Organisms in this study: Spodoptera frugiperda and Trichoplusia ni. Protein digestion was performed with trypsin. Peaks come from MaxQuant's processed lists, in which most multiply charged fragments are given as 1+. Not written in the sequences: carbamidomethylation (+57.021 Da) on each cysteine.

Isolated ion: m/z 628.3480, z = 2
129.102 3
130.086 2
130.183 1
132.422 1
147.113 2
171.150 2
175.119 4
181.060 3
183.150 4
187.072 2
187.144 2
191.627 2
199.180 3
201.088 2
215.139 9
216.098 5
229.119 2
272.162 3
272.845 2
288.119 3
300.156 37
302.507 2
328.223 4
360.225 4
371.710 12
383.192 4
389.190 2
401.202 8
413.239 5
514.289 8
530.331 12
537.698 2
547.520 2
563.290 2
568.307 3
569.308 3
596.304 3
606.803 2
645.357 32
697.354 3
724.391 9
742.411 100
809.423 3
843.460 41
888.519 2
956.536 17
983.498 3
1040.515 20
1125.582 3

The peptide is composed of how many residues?
Length: 12 residues.

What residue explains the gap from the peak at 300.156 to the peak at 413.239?
The match is leucine or isoleucine (L/I): gap 113.083, residue mass 113.084.

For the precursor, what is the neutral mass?
It comes to 1254.681 Da, via (m/z − 1.00728) × 2.

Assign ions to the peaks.
129.102	y1-18
130.086	y1-17
147.113	y1
187.072	b2
187.144	internal-IT-28
215.139	internal-IT
229.119	internal-DI
272.162	a3
300.156	b3
328.223	internal-IIT
360.225	y3
371.710	y7^2
383.192	internal-PN[+0.9840]GL
413.239	b4
514.289	b5
530.331	y5
596.304	internal-PN[+0.9840]GLNV
645.357	y6
742.411	y7
843.460	y8
956.536	y9

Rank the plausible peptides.
ADIITPN[+0.9840]GLNVK (confidence 99%)